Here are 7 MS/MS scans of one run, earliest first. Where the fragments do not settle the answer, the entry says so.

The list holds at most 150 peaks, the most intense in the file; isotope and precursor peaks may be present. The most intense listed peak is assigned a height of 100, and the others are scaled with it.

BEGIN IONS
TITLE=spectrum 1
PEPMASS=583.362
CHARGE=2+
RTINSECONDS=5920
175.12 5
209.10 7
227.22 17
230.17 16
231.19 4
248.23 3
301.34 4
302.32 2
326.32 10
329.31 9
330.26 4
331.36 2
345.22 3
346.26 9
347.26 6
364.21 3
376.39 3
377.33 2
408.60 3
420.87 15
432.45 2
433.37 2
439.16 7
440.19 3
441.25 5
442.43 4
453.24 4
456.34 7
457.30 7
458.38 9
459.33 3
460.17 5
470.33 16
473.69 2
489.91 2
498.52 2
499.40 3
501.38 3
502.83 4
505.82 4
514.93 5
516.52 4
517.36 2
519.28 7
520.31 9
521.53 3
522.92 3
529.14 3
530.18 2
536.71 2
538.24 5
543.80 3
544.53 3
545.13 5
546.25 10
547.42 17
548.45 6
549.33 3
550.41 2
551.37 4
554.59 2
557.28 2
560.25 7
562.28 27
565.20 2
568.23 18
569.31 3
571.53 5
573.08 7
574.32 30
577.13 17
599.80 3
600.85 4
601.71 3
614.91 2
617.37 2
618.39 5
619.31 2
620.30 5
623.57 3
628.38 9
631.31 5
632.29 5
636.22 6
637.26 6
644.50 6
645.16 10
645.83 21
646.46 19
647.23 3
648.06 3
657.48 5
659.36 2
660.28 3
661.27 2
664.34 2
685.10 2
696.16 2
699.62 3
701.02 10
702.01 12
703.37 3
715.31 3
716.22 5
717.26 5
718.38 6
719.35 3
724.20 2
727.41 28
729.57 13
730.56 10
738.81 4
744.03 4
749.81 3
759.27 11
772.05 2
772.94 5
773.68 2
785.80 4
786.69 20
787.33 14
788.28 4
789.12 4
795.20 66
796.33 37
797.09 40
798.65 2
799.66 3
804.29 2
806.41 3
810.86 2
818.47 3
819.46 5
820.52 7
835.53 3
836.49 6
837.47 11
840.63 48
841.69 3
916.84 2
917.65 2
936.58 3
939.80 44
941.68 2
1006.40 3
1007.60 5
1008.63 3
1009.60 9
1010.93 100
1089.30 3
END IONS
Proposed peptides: {"(+229.16)-VIGEVIVAH": "99%"}
From protein: dihydropyrimidinase (PAPYR_3271, A0ABQ8UQ69)
Measured neutral mass: 1164.709 Da
Peak annotations: y2 at 227.22, y3 at 326.32, y8 at 837.47, b1 at 329.31, b3 at 499.40, b4 at 628.38, b5 at 727.41, b6 at 840.63, b7 at 939.80, b8 at 1010.93, a1 at 301.34, parent-H2O++ at 574.32, b6 M+1 at 841.69

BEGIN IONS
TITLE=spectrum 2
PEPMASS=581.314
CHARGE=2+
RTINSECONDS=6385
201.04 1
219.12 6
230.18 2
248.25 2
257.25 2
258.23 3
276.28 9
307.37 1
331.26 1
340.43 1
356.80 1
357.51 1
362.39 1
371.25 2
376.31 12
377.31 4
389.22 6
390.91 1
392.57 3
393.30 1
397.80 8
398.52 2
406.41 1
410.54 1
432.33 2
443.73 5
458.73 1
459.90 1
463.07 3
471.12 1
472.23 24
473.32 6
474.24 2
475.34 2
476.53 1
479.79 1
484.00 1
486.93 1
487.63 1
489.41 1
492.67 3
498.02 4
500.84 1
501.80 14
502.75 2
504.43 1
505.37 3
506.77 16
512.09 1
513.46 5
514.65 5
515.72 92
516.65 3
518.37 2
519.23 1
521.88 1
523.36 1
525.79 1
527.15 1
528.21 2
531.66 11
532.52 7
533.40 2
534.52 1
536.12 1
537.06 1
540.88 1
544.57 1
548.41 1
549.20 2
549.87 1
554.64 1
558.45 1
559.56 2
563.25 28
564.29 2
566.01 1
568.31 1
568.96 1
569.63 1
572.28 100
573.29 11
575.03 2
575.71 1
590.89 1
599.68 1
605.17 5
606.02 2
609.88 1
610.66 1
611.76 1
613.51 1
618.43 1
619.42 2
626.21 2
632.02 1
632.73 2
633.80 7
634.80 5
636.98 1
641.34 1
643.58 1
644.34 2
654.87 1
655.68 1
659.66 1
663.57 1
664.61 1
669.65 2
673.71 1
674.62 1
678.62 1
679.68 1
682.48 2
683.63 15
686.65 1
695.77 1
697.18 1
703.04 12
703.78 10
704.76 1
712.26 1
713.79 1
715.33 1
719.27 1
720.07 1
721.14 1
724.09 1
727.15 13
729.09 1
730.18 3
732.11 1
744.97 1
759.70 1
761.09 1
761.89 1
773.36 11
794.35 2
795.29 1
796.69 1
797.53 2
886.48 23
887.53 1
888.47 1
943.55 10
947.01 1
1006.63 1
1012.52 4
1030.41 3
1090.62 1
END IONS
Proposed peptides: {"(+229.16)-TTPDELGSL": "99%"}
Measured neutral mass: 1160.613 Da
Peak annotations: y2 at 219.12, y3 at 276.28, y4 at 389.22, y5 at 518.37, b2 at 432.33, b4 at 644.34, b5 at 773.36, b6 at 886.48, b7 at 943.55, b8 at 1030.41, y3-H2O at 258.23, b8-H2O at 1012.52, parent-H2O++ at 572.28, b6 M+1 at 887.53

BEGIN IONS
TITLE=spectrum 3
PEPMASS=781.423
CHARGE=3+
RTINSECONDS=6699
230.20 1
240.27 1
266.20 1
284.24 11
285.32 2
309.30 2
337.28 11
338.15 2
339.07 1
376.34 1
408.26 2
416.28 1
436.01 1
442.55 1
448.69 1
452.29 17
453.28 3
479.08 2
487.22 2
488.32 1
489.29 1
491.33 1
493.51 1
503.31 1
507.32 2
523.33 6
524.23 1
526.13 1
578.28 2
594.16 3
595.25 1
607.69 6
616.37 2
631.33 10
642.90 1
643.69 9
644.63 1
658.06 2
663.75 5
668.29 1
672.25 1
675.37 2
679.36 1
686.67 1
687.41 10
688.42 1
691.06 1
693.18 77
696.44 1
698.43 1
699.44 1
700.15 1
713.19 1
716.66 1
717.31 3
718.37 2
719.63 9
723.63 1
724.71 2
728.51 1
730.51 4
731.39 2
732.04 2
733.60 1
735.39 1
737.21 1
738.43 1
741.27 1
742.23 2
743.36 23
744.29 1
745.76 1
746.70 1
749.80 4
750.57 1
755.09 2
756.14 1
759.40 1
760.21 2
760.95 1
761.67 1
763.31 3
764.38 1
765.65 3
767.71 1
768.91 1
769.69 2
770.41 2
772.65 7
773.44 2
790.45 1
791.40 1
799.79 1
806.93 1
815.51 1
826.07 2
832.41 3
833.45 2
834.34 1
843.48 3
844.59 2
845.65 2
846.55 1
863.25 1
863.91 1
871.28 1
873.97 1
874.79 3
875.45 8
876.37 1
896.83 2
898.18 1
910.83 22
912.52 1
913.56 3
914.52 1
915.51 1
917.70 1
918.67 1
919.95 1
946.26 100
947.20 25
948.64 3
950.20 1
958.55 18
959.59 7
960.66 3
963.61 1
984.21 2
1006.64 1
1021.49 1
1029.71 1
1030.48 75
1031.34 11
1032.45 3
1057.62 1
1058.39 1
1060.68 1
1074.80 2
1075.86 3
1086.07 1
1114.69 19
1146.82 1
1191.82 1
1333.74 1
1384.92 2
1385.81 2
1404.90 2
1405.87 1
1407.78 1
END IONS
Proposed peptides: {"(+229.16)-FASHPNPAYAVPAPVAAPAPAP": "99%"}
From protein: 40S ribosomal protein S3 (PAPYR_4798, A0ABQ8ULE9)
Measured neutral mass: 2341.247 Da
Peak annotations: y3 at 284.24, y5 at 452.29, y6 at 523.33, y11 at 958.55, b10++ at 643.69, b11++ at 693.18, b16++ at 910.83, b17++ at 946.26, b19++ at 1030.48, y10-H2O at 843.48, y5 M+1 at 453.28, y6 M+1 at 524.23, y11 M+1 at 959.59

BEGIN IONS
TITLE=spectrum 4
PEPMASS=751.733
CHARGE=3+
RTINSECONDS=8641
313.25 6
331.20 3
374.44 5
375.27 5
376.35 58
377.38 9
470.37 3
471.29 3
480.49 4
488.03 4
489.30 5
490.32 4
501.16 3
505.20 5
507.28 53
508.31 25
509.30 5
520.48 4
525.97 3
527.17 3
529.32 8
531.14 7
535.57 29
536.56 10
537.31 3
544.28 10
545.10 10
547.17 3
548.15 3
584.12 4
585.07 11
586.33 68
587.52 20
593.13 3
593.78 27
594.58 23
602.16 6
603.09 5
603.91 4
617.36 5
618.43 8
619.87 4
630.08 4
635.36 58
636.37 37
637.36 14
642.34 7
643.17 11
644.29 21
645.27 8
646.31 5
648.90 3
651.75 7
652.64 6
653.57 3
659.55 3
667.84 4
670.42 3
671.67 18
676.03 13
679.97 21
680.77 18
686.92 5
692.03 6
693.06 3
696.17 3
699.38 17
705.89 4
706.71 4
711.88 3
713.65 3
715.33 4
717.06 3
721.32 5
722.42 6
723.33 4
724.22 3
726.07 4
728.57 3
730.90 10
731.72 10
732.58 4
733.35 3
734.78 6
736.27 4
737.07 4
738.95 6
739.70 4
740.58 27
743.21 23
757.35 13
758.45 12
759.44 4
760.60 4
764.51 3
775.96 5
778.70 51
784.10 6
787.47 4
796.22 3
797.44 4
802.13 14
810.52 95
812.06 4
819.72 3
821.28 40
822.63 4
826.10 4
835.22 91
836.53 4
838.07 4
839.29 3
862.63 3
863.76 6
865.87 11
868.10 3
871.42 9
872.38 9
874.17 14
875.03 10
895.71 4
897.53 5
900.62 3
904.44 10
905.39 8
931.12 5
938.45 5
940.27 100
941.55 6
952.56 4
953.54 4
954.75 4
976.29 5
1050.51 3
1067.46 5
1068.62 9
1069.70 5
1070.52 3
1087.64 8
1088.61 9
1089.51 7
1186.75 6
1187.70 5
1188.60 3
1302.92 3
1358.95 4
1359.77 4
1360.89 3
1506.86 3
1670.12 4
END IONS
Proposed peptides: {"(+229.16)-N(+0.98)GEIINSEVDGFIQMK(+229.16)": "95%"}
From protein: Adaptor protein complex 4 (AP-4) (PAPYR_5907, A0ABQ8UJF9)
Measured neutral mass: 2252.177 Da
Peak annotations: y1 at 376.35, y2 at 507.28, y3 at 635.36, y6 at 952.56, y7 at 1067.46, b3 at 531.14, b4 at 644.29, b5 at 757.35, b6 at 871.42, b8 at 1087.64, b8++ at 544.28, b9++ at 593.78, b11++ at 679.97, b14++ at 874.17, b9-H2O++ at 585.07, y1 M+1 at 377.38, b4 M+1 at 645.27

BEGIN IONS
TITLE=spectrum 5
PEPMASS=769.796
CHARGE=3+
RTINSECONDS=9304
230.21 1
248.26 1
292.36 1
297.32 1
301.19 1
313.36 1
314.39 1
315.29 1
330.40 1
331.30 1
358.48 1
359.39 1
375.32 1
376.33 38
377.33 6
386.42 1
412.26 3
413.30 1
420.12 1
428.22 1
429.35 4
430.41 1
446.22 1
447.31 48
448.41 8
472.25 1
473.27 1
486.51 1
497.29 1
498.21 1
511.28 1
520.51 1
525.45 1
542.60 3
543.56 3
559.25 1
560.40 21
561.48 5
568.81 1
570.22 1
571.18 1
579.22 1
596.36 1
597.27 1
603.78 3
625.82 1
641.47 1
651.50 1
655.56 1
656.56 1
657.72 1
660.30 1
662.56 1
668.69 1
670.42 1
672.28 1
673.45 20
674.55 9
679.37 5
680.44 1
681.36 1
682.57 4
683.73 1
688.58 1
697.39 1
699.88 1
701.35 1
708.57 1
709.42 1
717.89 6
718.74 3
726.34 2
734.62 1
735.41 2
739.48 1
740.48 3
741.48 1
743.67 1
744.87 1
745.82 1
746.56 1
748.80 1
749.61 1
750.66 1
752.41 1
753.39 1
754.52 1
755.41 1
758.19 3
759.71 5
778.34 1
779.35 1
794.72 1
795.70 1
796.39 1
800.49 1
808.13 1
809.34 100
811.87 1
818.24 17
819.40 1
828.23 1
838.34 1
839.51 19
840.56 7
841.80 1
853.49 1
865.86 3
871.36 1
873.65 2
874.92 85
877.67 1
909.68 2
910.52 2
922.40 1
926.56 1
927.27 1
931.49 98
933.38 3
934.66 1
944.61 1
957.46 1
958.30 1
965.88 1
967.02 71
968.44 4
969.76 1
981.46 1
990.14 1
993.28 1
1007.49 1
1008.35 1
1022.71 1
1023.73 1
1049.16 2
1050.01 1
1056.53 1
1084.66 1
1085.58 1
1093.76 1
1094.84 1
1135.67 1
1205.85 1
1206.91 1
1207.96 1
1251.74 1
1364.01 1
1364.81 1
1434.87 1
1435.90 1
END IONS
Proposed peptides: {"(+229.16)-AGPDAVVPAQDLATVLLAK(+229.16)": "99%"}
From protein: E3 ubiquitin-protein ligase HERC2 (PAPYR_6903, A0ABQ8UH86)
Measured neutral mass: 2306.366 Da
Peak annotations: y1 at 376.33, y2 at 447.31, y3 at 560.40, y4 at 673.45, y6 at 873.65, b6 at 740.48, b7 at 839.51, b12++ at 682.57, b13++ at 717.89, b15++ at 818.24, b16++ at 874.92, b17++ at 931.49, b18++ at 967.02, y2-H2O at 429.35, b15-H2O++ at 809.34, y1 M+1 at 377.33, y2-H2O M+1 at 430.41, y2 M+1 at 448.41, y3 M+1 at 561.48, y4 M+1 at 674.55, b6 M+1 at 741.48, b7 M+1 at 840.56

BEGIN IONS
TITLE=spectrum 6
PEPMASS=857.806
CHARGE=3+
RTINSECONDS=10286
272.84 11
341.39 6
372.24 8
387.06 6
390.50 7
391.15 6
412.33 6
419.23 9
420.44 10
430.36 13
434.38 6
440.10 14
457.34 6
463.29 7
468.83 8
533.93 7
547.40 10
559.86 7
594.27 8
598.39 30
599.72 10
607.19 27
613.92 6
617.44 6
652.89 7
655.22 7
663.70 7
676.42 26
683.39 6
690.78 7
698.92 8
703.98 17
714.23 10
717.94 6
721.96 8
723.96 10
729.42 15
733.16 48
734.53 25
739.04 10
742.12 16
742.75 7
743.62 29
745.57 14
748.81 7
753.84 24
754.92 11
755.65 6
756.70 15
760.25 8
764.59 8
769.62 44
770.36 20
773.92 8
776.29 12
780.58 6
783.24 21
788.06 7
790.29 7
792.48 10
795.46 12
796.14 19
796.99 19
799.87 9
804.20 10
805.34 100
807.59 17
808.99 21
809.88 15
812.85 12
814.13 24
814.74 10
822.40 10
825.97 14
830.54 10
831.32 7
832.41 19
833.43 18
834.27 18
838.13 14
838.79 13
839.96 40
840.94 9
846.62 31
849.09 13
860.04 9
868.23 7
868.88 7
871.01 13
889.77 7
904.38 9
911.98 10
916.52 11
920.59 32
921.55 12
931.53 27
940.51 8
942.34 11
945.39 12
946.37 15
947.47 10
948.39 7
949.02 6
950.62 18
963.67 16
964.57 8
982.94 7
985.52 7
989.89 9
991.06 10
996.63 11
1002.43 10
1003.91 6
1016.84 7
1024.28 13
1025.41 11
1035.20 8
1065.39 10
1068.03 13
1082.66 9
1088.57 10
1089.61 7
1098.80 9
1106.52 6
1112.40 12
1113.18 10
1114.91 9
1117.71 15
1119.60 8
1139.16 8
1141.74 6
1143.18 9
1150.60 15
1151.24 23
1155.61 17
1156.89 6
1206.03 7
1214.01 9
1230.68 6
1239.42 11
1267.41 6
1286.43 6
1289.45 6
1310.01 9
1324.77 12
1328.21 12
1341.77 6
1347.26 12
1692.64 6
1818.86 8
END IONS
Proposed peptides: {"(+229.16)-EIAQ(+0.98)ALQQTLQTAIVGEQFPR": "60%", "(+229.16)-EIAQALQQ(+0.98)TLQTAIVGEQFPR": "15%", "(+229.16)-EIAQALQ(+0.98)QTLQTAIVGEQFPR": "15%"}
The peaks do not settle the modification site.
From protein: Exosome complex component RRP41 (PAPYR_5408, A0ABQ8UI16)
Measured neutral mass: 2570.396 Da
Peak annotations (top candidate): y3 at 419.23, y4 at 547.40, y5 at 676.42, y6 at 733.16, y7 at 832.41, y8 at 945.39, y10 at 1117.71, y17++ at 950.62, b5 at 743.62, b13++ at 814.13, b19++ at 1150.60, y12-NH3 at 1341.77, b12-H2O++ at 769.62, b13-H2O++ at 805.34, b19-H2O++ at 1141.74

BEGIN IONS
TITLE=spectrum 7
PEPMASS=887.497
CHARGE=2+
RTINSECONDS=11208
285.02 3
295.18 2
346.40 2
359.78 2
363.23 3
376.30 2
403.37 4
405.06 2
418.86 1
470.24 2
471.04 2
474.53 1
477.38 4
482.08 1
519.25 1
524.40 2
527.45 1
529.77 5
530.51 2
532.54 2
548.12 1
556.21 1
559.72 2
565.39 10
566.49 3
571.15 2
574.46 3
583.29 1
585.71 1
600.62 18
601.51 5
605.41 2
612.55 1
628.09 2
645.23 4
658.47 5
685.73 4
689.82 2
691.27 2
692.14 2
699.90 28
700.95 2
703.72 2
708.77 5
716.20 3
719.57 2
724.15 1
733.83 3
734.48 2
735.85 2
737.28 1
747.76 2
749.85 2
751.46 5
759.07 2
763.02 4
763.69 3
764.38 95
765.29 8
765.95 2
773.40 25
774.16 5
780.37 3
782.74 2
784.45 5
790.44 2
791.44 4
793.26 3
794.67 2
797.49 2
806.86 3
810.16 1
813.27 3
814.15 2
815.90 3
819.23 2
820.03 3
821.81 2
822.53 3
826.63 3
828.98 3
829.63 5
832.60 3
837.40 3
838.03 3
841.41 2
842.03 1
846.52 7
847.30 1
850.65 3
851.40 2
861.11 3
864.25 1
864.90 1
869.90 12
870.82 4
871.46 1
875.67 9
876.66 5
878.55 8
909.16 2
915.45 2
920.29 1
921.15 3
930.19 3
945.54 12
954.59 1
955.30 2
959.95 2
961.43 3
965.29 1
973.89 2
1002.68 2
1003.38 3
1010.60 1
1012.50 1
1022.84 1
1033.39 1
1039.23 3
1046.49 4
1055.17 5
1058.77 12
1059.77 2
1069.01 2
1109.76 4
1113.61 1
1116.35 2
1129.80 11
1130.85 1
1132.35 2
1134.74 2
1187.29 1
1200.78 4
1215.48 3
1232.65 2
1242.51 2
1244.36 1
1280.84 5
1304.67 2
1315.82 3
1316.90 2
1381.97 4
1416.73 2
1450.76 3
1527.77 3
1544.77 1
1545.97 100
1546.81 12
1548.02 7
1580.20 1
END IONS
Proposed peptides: {"(+229.16)-GIAEFVVLAADTEPL": "99%"}
From protein: 13 kDa ribonucleoprotein-associated protein (PAPYR_1840, A0ABQ8USA7)
Measured neutral mass: 1772.979 Da
Peak annotations: y5 at 574.46, b4 at 600.62, b6 at 846.52, b7 at 945.54, b8 at 1058.77, b9 at 1129.80, b10 at 1200.78, b11 at 1315.82, b13 at 1545.97, b4 M+1 at 601.51, b8 M+1 at 1059.77, b9 M+1 at 1130.85, b11 M+1 at 1316.90, b13 M+1 at 1546.81

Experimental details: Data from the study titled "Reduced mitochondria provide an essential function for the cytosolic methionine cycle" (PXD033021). The sample derives from Paratrimastix pyriformis. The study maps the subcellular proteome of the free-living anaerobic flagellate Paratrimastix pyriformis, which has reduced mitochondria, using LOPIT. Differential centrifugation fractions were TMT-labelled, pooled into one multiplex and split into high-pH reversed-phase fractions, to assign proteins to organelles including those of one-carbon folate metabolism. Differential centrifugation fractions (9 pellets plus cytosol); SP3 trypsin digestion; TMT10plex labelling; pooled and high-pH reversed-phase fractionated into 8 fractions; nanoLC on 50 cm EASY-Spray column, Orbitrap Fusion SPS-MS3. Sample conditions: material: cells; tmt channels: differential centrifugation subcellular fractions (LOPIT). The peptides come from proteins digested with trypsin. Instrument: Orbitrap Fusion (fragmentation by CID). MS2 resolution: low (0.5 m/z tolerance).